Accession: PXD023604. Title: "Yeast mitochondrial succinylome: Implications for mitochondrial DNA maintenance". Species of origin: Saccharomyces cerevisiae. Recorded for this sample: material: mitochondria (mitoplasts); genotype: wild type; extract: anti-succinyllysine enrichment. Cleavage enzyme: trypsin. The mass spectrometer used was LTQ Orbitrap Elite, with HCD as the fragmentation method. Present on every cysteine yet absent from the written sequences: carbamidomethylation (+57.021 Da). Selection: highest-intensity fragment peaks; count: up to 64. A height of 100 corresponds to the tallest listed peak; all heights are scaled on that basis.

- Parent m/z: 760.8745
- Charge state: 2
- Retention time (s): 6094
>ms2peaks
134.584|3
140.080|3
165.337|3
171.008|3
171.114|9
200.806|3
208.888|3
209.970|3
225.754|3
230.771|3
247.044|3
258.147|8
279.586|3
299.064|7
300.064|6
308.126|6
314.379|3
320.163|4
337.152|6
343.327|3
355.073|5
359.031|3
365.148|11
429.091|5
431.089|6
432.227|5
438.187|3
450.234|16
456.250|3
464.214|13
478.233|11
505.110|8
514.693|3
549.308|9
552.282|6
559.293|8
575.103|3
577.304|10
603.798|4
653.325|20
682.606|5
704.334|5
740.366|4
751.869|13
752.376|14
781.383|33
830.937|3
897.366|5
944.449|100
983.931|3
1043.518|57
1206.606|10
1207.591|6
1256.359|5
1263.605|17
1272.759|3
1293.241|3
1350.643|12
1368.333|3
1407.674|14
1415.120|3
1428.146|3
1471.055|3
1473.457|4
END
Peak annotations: y7 at 944.449 | y8 at 1043.518 | y6 at 781.383 | y5 at 653.325 | y10 at 1263.605 | y12 at 1407.674 | p-H2O(2+) M+1 at 752.376 | p-H2O(2+) at 751.869 | y7-NH3(2+) at 464.214 | y11 at 1350.643 | b5 at 478.233 | int GSGY at 365.148 | b6 at 577.304 | a6 at 549.308 | b2 at 171.114 | b3 at 258.147 | b6-H2O at 559.293 | int SGY at 308.126 | y4 at 552.282 | y12(2+) at 704.334 | b7 at 740.366 | y9(2+) at 603.798 | int GYV at 320.163
Interpretation: IGSGYVYQTTFER
Assignment confidence: 0.99
Other contenders: -
Modified residues: none
Molecular formula: C69H101N17O22
Intensity explained: 69%
Cleavages seen: 9 of 12
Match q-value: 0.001
Residues whose order the peaks leave open: T10-R13